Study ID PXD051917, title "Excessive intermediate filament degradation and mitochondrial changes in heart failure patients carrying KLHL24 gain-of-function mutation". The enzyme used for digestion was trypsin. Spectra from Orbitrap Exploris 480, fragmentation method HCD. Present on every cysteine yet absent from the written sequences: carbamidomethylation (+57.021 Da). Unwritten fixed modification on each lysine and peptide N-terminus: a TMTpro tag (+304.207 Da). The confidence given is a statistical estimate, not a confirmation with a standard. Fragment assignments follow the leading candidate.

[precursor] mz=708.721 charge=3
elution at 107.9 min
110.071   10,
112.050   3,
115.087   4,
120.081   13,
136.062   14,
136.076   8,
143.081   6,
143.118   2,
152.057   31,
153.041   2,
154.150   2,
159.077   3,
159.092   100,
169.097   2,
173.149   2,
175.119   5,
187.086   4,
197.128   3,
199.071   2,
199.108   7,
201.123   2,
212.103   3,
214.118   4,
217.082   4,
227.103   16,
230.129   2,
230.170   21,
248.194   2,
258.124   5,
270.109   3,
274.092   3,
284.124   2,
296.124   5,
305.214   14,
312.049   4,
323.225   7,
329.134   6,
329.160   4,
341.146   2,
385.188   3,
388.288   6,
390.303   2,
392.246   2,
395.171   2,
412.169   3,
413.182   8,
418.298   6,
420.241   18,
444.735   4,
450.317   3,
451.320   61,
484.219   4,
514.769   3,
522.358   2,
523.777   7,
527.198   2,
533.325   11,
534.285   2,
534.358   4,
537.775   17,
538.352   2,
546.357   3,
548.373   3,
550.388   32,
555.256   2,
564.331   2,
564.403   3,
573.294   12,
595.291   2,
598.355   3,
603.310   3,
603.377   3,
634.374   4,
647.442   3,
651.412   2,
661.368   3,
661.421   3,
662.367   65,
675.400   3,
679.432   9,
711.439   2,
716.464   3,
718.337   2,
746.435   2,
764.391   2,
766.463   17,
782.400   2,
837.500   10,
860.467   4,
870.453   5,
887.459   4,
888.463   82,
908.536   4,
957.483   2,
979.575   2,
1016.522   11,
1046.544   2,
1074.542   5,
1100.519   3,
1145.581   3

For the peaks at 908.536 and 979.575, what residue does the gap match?
The step is 71.039; alanine (A) has residue mass 71.037 and matches it.

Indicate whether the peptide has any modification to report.
The answer is yes: deamidation on N1.

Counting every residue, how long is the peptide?
Length: 14 residues.

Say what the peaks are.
{"451.320": "y1 +K", "550.388": "y2 +V", "679.432": "y3 +E", "766.463": "y4 +S", "837.500": "y5 +A", "908.536": "y6 +A", "979.575": "y7 +A", "420.241": "b1 +N(+0.98)", "533.325": "b2 +L", "662.367": "b3 +E", "888.463": "b5 +PE", "1074.542": "b6 +W", "1145.581": "b7 +A", "661.421": "y3-H2O", "870.453": "b5-H2O", "392.246": "a1", "634.374": "a3", "860.467": "a5", "1046.544": "a6", "115.087": "internal AA-CO", "143.081": "internal AA", "159.077": "internal AS", "199.071": "internal SE-H2O", "199.108": "internal EP-CO", "214.118": "internal AAA", "217.082": "internal SE", "227.103": "internal EP", "230.129": "internal WA-CO", "258.124": "internal WA", "329.160": "internal WAA", "395.171": "internal PEW-H2O", "413.182": "internal PEW", "484.219": "internal PEWA", "555.256": "internal PEWAA", "159.092": "Imm-W", "305.214": "cleaved tag"}

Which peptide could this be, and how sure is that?
1) N(+0.98)LEPEWAAAASEVK (99%)

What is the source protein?
Protein disulfide-isomerase A6 (PDIA6, Q15084), residues 195 to 208.

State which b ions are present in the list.
b1, b2, b3, b5, b6 and b7.

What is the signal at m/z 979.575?
m/z 979.575 corresponds to y7, i.e. the last 7 residues (AAASEVK), charge 1+.

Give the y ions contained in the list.
y1, y2, y3, y4, y5, y6 and y7.